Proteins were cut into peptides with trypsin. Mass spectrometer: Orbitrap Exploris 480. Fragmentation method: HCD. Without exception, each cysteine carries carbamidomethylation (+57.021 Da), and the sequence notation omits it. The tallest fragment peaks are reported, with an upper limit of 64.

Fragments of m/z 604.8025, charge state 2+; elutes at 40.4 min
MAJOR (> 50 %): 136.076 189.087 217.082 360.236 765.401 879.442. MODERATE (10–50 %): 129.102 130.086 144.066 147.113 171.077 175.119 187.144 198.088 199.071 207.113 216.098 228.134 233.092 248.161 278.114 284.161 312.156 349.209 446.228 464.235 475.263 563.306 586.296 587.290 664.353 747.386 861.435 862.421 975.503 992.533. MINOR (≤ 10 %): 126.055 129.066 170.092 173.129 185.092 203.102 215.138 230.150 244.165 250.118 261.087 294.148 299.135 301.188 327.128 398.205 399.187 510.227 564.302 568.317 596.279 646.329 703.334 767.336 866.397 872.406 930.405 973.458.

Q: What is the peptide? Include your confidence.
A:
  DTINTTVDTTK - 99%

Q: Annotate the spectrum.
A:
y8: 879.44
b2: 217.08
a2: 189.09
y7: 765.40
y8-NH3: 862.42
y6: 664.35
y4: 464.24
y1-H2O: 129.10
b3-H2O: 312.16
y1: 147.11
y3: 349.21
b2-H2O: 199.07
y8-H2O: 861.44
y5: 563.31
y9: 992.53
internal-NT: 216.10
internal-IN: 228.13
y2: 248.16
y1-NH3: 130.09
internal-TI-CO: 187.14
y9-NH3: 975.50
internal-NT-H2O: 198.09
y4-H2O: 446.23
y7-H2O: 747.39
y2-H2O: 230.15
internal-TT: 203.10
internal-TI: 215.14
internal-TT-H2O: 185.09